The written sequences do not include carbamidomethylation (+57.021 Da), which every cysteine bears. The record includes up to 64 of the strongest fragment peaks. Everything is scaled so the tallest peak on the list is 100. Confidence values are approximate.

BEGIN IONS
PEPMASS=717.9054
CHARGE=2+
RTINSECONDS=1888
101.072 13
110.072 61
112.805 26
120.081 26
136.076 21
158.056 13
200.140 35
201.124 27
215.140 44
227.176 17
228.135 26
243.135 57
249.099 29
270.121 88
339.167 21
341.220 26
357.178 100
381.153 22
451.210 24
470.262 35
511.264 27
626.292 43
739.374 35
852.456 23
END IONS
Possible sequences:
1. LENLLLLDLQHN (very strong, 99%)
Modifications: none
Theoretical neutral mass: 1433.7878 Da
Share of listed intensity explained: 80%
Backbone bonds with an ion: 8 of 11
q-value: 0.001
Specificity: one end was not made by the enzyme
Order not shown by the fragments: L1-E2, L9-Q10, H11-N12
Annotated peaks: 270.12 -> y2 | 511.26 -> y4 | 626.29 -> y5 | 739.37 -> y6 | 852.46 -> y7 | 243.14 -> b2 | 357.18 -> b3 | 470.26 -> b4 | 381.15 -> y3-NH3 | 339.17 -> b3-H2O | 215.14 -> a2 | 200.14 -> internal NL-CO | 227.18 -> internal LL | 228.14 -> internal NL | 341.22 -> internal NLL | 101.07 -> Q immonium | 110.07 -> H immonium

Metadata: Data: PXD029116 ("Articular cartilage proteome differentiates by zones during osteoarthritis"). The biological source of the sample is Homo sapiens. Experimental condition: material: articular cartilage; extract: deep zone. The digesting enzyme was trypsin. What were the spectra measured on? Q Exactive.